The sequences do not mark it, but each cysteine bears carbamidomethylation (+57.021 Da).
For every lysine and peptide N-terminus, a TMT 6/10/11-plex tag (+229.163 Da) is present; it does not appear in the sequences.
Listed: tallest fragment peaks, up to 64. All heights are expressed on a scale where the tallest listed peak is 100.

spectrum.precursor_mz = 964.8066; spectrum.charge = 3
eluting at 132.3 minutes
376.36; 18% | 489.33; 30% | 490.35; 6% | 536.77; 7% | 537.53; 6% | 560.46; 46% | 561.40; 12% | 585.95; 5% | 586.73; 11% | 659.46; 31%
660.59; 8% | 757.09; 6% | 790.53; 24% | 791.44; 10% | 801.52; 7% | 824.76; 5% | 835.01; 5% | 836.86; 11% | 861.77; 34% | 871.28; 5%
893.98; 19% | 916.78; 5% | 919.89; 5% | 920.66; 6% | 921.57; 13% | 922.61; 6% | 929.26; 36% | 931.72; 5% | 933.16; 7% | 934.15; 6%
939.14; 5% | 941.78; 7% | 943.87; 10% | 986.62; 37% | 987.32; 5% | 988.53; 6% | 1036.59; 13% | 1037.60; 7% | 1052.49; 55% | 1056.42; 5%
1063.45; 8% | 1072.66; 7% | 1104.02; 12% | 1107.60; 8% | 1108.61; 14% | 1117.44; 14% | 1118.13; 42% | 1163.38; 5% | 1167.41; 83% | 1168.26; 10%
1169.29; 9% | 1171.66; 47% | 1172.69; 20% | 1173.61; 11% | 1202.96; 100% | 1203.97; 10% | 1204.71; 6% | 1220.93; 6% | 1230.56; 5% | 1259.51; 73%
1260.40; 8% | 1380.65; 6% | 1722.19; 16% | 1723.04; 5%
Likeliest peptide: SHAATMDEVPDECLADMMVAIK
Estimated probability: 0.99
PTMs: only the fixed ones | Mass error: +1.3 ppm | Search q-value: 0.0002 | Stretches of unproven order: S1-E8, P10-E12
Peak labels: 376.36 y(1), 489.33 y(2), 560.46 y(3), 659.46 y(4), 790.53 y(5), 921.57 y(6), 1036.59 y(7), 1107.60 y(8), 1380.65 y(10), 861.77 y(13)^2+, 1072.66 b(8), 536.77 b(8)^2+, 1171.66 b(9), 586.73 b(9)^2+, 757.09 b(12)^2+, 836.86 b(13)^2+, 929.26 b(15)^2+, 986.62 b(16)^2+, 1117.44 b(18)^2+, 1167.41 b(19)^2+, 1202.96 b(20)^2+, 1259.51 b(21)^2+, 1108.61 b(18)-18^2+, 490.35 y(2) iso1, 561.40 y(3) iso1, 660.59 y(4) iso1, 791.44 y(5) iso1, 922.61 y(6) iso1, 1037.60 y(7) iso1, 1172.69 b(9) iso1

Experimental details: Taxon: Paratrimastix pyriformis. Experimental condition: material: cells; tmt channels: differential centrifugation subcellular fractions (LOPIT). Protease for the digest: trypsin. The mass spectrometer used was Orbitrap Fusion, with CID as the fragmentation method. Fragment tolerance: 0.5 m/z.